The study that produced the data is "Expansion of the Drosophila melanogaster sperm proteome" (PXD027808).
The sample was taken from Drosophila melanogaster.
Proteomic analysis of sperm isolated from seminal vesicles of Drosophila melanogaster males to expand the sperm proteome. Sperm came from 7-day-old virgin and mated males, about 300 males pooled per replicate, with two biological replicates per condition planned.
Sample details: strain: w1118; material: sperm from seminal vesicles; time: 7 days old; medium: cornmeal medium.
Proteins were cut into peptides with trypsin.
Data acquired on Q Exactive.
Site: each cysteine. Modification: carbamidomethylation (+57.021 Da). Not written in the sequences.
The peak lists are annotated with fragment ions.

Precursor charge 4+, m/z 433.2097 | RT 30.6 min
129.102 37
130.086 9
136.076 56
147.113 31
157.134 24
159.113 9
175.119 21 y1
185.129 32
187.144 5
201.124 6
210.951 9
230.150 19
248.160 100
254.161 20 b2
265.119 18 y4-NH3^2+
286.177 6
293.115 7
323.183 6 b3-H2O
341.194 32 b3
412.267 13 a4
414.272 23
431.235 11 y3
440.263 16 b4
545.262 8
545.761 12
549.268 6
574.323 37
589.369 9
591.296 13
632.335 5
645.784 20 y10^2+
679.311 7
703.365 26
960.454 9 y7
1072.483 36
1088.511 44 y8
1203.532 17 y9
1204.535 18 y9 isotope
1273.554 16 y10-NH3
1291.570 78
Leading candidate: RPSVSDQEREDQQR (confidence 99%)
Mods: none | Molecular formula: C67H112N26O28 | Calculated mass: 1728.8139 Da | Precursor error: -2.4 ppm | Explained intensity: 30% | Bonds covered: 8 of 13 | From protein: Male fertility factor kl3 (kl-3, A8Y5B7) | Position in protein: 27-40 | Residues the ladder does not order: R1-P2, E8-D11